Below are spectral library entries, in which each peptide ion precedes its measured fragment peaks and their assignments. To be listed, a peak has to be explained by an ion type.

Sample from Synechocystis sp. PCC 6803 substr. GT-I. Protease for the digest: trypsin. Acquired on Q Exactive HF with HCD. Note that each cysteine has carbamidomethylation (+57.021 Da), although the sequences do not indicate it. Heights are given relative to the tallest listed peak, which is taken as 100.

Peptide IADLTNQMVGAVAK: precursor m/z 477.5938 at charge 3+
101.071 19 Q immonium
104.053 50 M immonium
129.102 20 y1-H2O
130.086 14 y1-NH3
147.113 31 y1
157.134 24 a2
185.129 23 b2
200.140 7 y2-H2O
201.124 40 y2-NH3
218.150 42 y2
228.134 32 internal VGA
272.676 4 y6++
299.172 16 internal GAVA
299.207 7 y3-H2O
300.155 40 b3
317.218 17 y3
327.203 7 internal VGAV
344.157 5 internal TNQ
359.174 6 internal QMV
385.245 13 a4
388.256 7 y4
401.202 7 internal ADLT
413.240 13 b4
445.277 91 y5
496.277 13 b5-H2O
514.287 9 b5
544.346 100 y6
628.331 5 b6
675.386 45 y7
739.362 12 b7-NH3
756.390 17 b7
786.418 8 y8-NH3
803.446 6 y8
917.486 5 y9
Conf.: high, 99%

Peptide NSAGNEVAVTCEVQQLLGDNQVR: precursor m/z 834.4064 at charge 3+
174.087 2 a2
175.119 11 y1
202.082 8 b2
214.155 2 internal QL-CO
228.134 4 internal VQ
242.150 2 internal QL
255.108 2 b3-H2O
257.124 9 internal QQ
262.085 6 internal TC
273.119 4 b3
274.187 5 y2
290.080 5 internal CE
301.113 2 internal GNE
330.140 2 b4
356.193 3 internal VQQ
370.209 3 internal QQL
389.149 4 internal CEV
391.128 12 internal TCE
400.184 2 internal GNEV
402.245 3 y3
427.156 2 b5-NH3
444.184 3 b5
490.196 10 internal VTCE
512.780 3 y9-H2O++
516.289 25 y4
517.208 2 internal CEVQ
555.215 2 b6-H2O
556.199 7 b6-NH3
573.226 8 b6
576.810 4 y10-H2O++
631.316 14 y5
654.284 4 b7-H2O
655.268 9 b7-NH3
671.310 4 y6-NH3
672.294 10 b7
688.337 100 y6
725.320 2 b8-H2O
726.304 12 b8-NH3
743.331 9 b8
784.395 4 y7-NH3
801.421 78 y7
824.390 4 b9-H2O
825.374 15 b9-NH3
842.400 15 b9
897.480 2 y8-NH3
914.505 35 y8
925.434 2 b10-H2O
926.425 3 b10-NH3
943.450 3 b10
1024.551 3 y9-H2O
1025.539 7 y9-NH3
1042.564 25 y9
1103.478 2 b11
1152.612 2 y10-H2O
1153.598 8 y10-NH3
1170.622 23 y10
1215.499 3 b12-NH3
1232.520 10 b12
1269.692 6 y11
1314.570 3 b13-NH3
1331.590 7 b13
1398.738 3 y12
1459.649 3 b14
1558.761 2 y13
1659.816 2 y14
Conf.: high, 99%

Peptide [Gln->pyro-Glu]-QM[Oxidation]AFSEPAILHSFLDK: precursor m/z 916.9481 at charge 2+
129.102 6 y1-H2O
130.086 4 y1-NH3
147.113 7 y1
169.097 3 internal PA
195.077 2 b2-CH4SO
217.082 4 internal SE
235.107 4 internal FS
259.075 28 b2
262.140 10 y2
266.113 3 b3-CH4SO
282.181 4 internal PAI
288.134 5 internal AFS-H2O
302.117 5 a3
306.145 3 internal AFS
330.112 99 b3
375.223 5 y3
395.265 4 internal PAIL
413.185 5 b4-CH4SO
449.185 26 a4
459.170 3 b4-H2O
477.180 32 b4
522.294 5 y4
532.323 6 internal PAILH
546.202 12 b5-H2O
564.212 10 b5
570.825 18 y10++
609.325 17 y5
619.356 4 internal PAILHS
626.343 3 y11-H2O++
675.245 6 b6-H2O
678.863 4 y12++
693.256 3 b6
728.372 3 y6-H2O
746.383 24 y6
859.468 23 y7
884.948 11 precursor-CH4SO++
972.552 9 y8
1043.590 5 y9
1122.632 6 y10-H2O
1140.642 100 y10
1251.678 5 y11-H2O
1269.684 14 y11
1356.718 24 y12
1686.786 3 b15
Conf.: high, 99%

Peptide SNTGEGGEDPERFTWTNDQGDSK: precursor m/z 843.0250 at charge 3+
174.088 6 a2
185.056 12 b2-NH3
187.071 6 internal GE
188.103 3 internal NT-CO
202.082 60 b2
216.098 6 internal NT
216.134 4 y2-H2O
234.145 40 y2
244.093 4 internal DQ
270.108 7 internal TGE-H2O
275.135 3 a3
285.120 7 b3-H2O
286.104 6 b3-NH3
288.119 8 internal TGE
303.130 17 b3
342.141 9 b4-H2O
343.124 4 b4-NH3
349.171 4 y3
359.120 3 internal GGED
360.152 4 b4
406.193 9 y4
471.184 9 b5-H2O
472.164 5 b5-NH3
489.196 5 b5
516.241 3 y5-H2O
517.227 8 y5-NH3
528.206 3 b6-H2O
534.252 24 y5
649.278 7 y6
727.837 5 y12++
763.322 14 y7
829.299 3 b9-H2O
831.879 7 y14-H2O++
832.378 9 y14-NH3++
837.021 7 precursor-H2O+++
840.884 90 y14++
864.369 24 y8
889.392 2 y15-H2O++
898.397 19 y15++
962.919 11 y16++
991.429 23 y17++
1010.933 8 y18-H2O++
1011.434 13 y18-NH3++
1019.941 100 y18++
1050.448 20 y9
1075.456 7 y19-H2O++
1084.461 26 y19++
1103.967 6 y20-H2O++
1104.465 10 y20-NH3++
1112.973 68 y20++
1151.496 8 y10
1154.493 6 y21-H2O++
1154.990 10 y21-NH3++
1163.497 39 y21++
1298.563 4 y11
1477.610 3 b14
1680.761 7 y14
Conf.: high, 99%

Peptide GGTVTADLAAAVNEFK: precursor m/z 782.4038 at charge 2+
120.081 2 F immonium
129.102 3 y1-H2O
147.113 8 y1
173.092 4 internal TA
173.129 9 internal TV-CO
183.113 4 internal TV-H2O
188.103 4 a3
198.088 32 b3-H2O
201.124 15 internal TV
214.119 3 internal VN
216.098 49 b3
244.093 10 internal NE
258.144 2 internal GTV
287.171 17 a4
288.120 8 internal TAD
294.181 23 y2
297.156 47 b4-H2O
300.155 4 internal ADL
315.166 13 b4
325.152 2 internal VNE-H2O
343.162 4 internal VNE
371.193 8 internal ADLA
388.220 4 a5
391.162 3 internal NEF
398.204 21 b5-H2O
405.215 4 y3-H2O
414.200 3 internal AVNE
416.215 8 b5
423.226 8 y3
469.242 13 b6-H2O
487.249 4 b6
520.242 10 y4-NH3
537.267 54 y4
584.267 9 b7-H2O
602.277 4 b7
619.311 3 y5-NH3
636.336 25 y5
697.349 9 b8-H2O
707.372 46 y6
768.389 3 b9-H2O
778.409 67 y7
839.432 2 b10-H2O
849.446 87 y8
962.531 43 y9
1060.536 3 y10-NH3
1077.559 77 y10
1130.575 2 y11-H2O
1148.595 68 y11
1231.635 3 y12-H2O
1232.618 3 y12-NH3
1249.644 100 y12
1348.705 4 y13
Conf.: high, 99%